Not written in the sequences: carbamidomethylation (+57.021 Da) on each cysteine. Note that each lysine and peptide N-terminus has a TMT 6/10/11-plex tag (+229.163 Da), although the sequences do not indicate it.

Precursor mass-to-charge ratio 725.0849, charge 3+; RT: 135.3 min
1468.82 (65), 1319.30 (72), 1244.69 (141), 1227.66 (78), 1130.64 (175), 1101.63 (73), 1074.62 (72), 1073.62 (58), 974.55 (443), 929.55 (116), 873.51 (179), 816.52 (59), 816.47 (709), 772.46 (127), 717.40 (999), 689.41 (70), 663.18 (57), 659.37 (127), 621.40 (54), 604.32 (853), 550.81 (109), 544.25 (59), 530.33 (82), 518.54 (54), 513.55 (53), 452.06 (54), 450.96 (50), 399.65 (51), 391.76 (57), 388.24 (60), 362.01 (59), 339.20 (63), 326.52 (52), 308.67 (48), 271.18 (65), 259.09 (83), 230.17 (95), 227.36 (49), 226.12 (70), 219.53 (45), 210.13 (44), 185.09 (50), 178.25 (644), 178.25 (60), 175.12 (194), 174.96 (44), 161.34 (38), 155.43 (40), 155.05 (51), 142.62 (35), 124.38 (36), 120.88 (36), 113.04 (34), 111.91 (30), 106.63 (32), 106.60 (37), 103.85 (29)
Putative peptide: SATDLVLNGVTTIEELLR (prob. 99%)
PTMs: only the fixed ones; Chemical formula: C92[13C]4H166N23[15N]O32; Calculated mass: 2172.2205 Da; Matched intensity: 65%; Cleavages seen: 13 of 17; Source protein: Type II secretion system protein E (Dhaf_3555, B8FQB2); Position in protein: 550-567; Species: Desulfitobacterium hafniense; Neutral mass: 2172.233 Da; Order not fixed by the main ion series: S1-A2, T3-D4, E15-L17
Interpreted peaks: y1 at 175.12, tag ion at 230.17, int. EE at 259.09, y2-NH3 at 271.18, b2 at 388.24, y4 at 530.33, b4 at 604.32, y5 at 659.37, a5 at 689.41, b5 at 717.40, y6 at 772.46, b6 at 816.47, y7 at 873.51, b7 at 929.55, y8 at 974.55, y9 at 1073.62, y9 isotope at 1074.62, y10 at 1130.64, y11-NH3 at 1227.66, y11 at 1244.69

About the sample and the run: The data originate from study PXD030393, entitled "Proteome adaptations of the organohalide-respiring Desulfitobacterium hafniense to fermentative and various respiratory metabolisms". Taxonomy: Desulfitobacterium hafniense DCB-2. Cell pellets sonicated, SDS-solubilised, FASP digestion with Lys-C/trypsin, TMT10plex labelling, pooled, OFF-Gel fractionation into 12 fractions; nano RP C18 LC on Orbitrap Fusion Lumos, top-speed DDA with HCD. Experimental condition: strain: DCB-2; material: cells; extract: OFF-Gel peptide fraction; fraction: 01. Enzyme used for proteolysis: trypsin. How were the spectra acquired? On Orbitrap Fusion Lumos, using HCD.